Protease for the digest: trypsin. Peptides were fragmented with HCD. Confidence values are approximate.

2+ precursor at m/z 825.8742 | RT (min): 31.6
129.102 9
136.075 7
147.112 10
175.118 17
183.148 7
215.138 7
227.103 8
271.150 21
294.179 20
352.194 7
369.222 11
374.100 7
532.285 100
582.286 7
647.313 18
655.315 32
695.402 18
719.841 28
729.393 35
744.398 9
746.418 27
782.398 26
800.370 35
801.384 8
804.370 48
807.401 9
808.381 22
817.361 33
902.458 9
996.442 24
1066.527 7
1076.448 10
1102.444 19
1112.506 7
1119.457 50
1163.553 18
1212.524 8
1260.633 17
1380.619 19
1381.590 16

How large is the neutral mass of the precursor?
First m/z − 1.00728, then × 2: 1649.734 Da.

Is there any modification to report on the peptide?
Yes - carbamylation on the N-terminus.

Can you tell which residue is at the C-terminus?
R, that is, arginine.

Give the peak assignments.
y1 175.118
y3 369.222
y4 532.285
y5 647.313
y8 996.442
y10 1212.524
y12 1380.619
b2 271.150
b6 655.315
b10 1119.457
y3-NH3 352.194
b10-NH3 1102.444
precursor-NH3^2+ 817.361
imm Y 136.075

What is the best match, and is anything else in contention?
[Carbamyl]-ARPATDSFDDYPPR
How sure: confident
Competing matches: -

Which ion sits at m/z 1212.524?
The peak at m/z 1212.524 is y10: the last 10 residues (TDSFDDYPPR), charge 1+.

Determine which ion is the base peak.
Identity of m/z 532.285: y4 - the last 4 residues (YPPR), charge 1+.